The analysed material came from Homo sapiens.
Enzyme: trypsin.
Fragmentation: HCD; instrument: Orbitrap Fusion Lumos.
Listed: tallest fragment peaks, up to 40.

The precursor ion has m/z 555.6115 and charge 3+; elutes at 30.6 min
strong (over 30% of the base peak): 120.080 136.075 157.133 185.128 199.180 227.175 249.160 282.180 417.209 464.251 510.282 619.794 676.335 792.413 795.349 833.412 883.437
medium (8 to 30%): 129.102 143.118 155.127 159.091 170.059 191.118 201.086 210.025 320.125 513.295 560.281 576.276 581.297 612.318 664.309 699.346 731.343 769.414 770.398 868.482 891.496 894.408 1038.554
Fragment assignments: y1 +K[+8.0142] 155.127, y8 894.408, y11(2+) +SAV 576.276, y12(2+) +S 619.794, y13(2+) +L 676.335, b2 +EA 201.086
First choice: EALLSSAVDHGSDEVK[+8.0142]
How sure: 80%
Measured neutral mass: 1663.813 Da